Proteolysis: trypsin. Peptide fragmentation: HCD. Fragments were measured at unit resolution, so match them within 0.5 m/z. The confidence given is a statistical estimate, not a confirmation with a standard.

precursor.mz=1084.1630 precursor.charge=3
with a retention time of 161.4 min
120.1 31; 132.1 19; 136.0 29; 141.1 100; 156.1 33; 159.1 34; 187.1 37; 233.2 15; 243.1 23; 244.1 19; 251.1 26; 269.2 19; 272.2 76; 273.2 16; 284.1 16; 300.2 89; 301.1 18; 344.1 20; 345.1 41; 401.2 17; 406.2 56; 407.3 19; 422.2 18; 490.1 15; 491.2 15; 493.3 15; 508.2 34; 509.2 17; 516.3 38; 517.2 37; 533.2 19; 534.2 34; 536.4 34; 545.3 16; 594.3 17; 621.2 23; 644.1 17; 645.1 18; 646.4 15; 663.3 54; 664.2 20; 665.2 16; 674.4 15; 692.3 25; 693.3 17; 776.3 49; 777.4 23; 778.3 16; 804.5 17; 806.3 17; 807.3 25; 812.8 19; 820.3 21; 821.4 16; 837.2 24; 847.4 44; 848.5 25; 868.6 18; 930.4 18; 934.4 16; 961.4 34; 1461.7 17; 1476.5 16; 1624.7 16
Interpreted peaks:
immonium F 120.1
immonium Y 136.0
y_1 156.1
immonium W 159.1
y_2-H2O 251.1
y_2 269.2
a_2 272.2
b_2 300.2
b_3 401.2
y_3 406.2
y_3 13C 407.3
b_4 516.3
b_8(2+) 533.2
y_4 534.2
y_9(2+) 545.3
y_5 663.3
y_5 13C 664.2
y_6 776.3
y_6 13C 777.4
b_6 807.3
y_14(2+) 812.8
y_7 847.4
y_7 13C 848.5
y_16(2+) 934.4
y_8 961.4
y_13 1461.7
y_25(2+) 1476.5
y_14 1624.7
Best hit: LWTDQYEEAFTNQYSADVQNALEQHLH (very strong)
PTMs: none | Mass error: +1.0 ppm | Explained intensity: 52% | Backbone bonds with an ion: 17 of 26 | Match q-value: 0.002 | Organism: Mus musculus | Measured neutral mass: 3249.467 Da